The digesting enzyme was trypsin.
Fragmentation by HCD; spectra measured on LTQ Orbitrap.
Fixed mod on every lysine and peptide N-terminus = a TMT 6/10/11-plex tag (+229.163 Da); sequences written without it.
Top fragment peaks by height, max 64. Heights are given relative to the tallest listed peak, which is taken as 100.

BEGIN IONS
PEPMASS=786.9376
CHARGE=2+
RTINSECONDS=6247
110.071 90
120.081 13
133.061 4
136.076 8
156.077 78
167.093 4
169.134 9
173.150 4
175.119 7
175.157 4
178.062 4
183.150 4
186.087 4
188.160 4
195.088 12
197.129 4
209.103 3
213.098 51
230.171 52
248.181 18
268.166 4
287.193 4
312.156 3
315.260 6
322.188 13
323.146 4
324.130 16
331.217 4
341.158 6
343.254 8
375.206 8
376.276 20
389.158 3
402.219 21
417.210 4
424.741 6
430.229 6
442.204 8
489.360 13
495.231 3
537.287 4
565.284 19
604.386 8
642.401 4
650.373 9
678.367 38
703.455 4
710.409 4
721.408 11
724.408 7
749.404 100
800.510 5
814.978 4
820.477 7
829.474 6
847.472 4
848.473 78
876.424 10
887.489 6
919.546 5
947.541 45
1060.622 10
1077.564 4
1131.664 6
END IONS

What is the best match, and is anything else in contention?
GDYLAVVLATQGH
Probability correct: 99%

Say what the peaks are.
749.404 (b5), 110.071 (imm. H), 156.077 (y1), 848.473 (b6), 230.171 (intact tag), 213.098 (y2), 947.541 (b7), 678.367 (b4), 402.219 (b2), 565.284 (b3), 324.130 (y3-NH3), 195.088 (y2-H2O), 721.408 (a5), 1060.622 (b8), 650.373 (a4), 136.076 (imm. Y), 442.204 (y4), 820.477 (a6), 341.158 (y3), 1131.664 (b9), 919.546 (a7), 323.146 (y3-H2O), 186.087 (int QG), 287.193 (b1), 537.287 (a3), 495.231 (y5-H2O)

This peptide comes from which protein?
Ribosome biogenesis protein BOP1 (BOP1, Q14137), residues 546 to 558.

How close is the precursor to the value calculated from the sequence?
Theory gives m/z 786.9328; the error is then +6.1 ppm.

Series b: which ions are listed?
b1, b2, b3, b4, b5, b6, b7, b8 and b9.

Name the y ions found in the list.
y1, y2, y3 and y4.